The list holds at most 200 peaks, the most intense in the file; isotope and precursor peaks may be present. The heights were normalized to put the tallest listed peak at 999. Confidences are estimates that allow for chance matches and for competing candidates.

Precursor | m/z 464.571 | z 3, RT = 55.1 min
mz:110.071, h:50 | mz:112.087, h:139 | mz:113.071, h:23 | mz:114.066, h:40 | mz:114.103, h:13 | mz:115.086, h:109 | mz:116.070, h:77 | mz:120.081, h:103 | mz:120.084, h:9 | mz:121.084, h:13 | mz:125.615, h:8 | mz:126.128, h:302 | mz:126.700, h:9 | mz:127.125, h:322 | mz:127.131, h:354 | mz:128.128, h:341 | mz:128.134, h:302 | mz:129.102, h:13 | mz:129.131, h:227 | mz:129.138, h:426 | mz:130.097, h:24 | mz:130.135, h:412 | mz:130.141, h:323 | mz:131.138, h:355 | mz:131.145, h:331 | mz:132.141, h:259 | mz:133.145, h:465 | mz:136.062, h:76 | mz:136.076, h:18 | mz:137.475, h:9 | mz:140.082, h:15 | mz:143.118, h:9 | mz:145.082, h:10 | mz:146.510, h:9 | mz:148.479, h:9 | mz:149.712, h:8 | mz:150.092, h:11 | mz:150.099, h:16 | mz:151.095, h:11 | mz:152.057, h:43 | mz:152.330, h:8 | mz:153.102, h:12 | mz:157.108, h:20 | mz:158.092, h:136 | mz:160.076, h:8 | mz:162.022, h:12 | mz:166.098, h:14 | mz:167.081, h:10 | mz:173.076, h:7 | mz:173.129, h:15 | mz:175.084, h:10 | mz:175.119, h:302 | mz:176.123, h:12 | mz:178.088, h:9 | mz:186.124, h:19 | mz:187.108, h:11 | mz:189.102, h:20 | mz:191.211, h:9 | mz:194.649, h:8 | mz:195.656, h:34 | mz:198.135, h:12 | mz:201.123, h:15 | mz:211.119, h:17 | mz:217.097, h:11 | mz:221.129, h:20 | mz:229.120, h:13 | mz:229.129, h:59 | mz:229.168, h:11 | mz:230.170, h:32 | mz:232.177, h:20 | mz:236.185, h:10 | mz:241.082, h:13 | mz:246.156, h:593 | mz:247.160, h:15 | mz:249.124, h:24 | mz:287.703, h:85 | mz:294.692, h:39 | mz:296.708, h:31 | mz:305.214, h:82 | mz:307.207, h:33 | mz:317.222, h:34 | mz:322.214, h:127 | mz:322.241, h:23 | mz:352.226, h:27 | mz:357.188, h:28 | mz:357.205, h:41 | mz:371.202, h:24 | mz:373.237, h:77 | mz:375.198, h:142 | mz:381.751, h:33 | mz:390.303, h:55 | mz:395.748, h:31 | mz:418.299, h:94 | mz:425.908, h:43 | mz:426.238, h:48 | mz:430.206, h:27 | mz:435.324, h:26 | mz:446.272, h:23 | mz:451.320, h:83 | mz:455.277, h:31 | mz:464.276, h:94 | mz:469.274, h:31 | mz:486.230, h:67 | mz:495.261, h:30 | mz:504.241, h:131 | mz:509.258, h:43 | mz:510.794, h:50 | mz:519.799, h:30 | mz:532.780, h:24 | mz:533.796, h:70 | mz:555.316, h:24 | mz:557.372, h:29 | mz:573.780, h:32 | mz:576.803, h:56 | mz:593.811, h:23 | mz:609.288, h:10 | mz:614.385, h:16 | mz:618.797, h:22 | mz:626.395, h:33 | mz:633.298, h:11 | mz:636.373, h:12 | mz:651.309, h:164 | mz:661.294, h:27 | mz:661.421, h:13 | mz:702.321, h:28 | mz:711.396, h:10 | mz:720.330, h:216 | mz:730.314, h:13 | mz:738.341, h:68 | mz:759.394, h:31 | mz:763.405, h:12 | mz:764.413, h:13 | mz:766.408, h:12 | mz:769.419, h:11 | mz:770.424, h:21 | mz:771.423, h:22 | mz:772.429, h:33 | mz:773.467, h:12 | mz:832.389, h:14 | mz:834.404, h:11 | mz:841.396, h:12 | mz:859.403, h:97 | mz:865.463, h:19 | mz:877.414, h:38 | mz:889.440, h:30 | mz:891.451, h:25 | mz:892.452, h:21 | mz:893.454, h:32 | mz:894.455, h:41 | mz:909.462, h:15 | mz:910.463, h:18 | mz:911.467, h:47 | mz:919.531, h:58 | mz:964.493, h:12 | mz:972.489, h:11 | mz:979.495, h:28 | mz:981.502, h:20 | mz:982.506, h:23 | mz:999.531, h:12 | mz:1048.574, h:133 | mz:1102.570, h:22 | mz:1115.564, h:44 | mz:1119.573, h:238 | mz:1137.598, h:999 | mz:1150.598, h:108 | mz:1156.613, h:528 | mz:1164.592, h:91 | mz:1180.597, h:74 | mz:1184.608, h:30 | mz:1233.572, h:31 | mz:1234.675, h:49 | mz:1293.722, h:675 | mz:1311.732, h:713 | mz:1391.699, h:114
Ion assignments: 175.119 -> y1 +R; 246.156 -> y2 +A; 375.198 -> y3 +E; 504.241 -> y4 +E; 651.309 -> y5 +F; 418.299 -> b1 +[+304.2071]-I; 287.703 -> b2²⁺ +R; 371.202 -> b3²⁺ +S[+79.9663]; 509.258 -> b5²⁺ +FE; 573.780 -> b6²⁺ +E; 157.108 -> y1-H2O; 158.092 -> y1-NH3; 229.129 -> y2-NH3; 357.188 -> y3-H2O; 486.230 -> y4-H2O; 633.298 -> y5-H2O; 720.330 -> y6-H3PO4; 557.372 -> b2-NH3; 322.214 -> b3-H3PO4²⁺; 395.748 -> b4-H3PO4²⁺; 919.531 -> b5-H3PO4; 1048.574 -> b6-H3PO4; 390.303 -> a1; 1391.699 -> precursor; 112.087 -> Imm-R-NH3; 120.081 -> Imm-F; 305.214 -> whole tag; 126.128 -> reporter; 127.125 -> reporter; 127.131 -> reporter; 128.128 -> reporter; 128.134 -> reporter; 129.131 -> reporter; 129.138 -> reporter; 130.135 -> reporter; 130.141 -> reporter; 131.138 -> reporter; 131.145 -> reporter; 132.141 -> reporter; 133.145 -> reporter; 121.084 -> Imm-F+i; 176.123 -> y1+i; 247.160 -> y2+i
Leading candidate: [+304.2071]-IRS[+79.9663]FEEAR (confidence 0.99)
Molecular formula: C51[13C]7H96N15[15N]2O20P
Calculated mass: 1390.6931 Da
Matched intensity: 53%
Bonds covered: 7 of 7
Observed mass: 1390.691 Da
Residues whose order the peaks leave open: none

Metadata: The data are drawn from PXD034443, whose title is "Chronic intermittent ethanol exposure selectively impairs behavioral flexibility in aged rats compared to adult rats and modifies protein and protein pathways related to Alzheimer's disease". The analysed material came from Rattus norvegicus. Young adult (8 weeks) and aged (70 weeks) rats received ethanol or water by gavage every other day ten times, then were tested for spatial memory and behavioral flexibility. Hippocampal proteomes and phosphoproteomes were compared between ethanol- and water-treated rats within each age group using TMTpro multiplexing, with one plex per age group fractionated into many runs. Sample conditions: material: hippocampus; time: young adult (8 weeks old at start); extract: phosphopeptide enrichment; tmt mix: ethanol gavage and water gavage rats; fraction: 10. The peptides come from proteins digested with trypsin. Mass spectrometer: Q Exactive HF.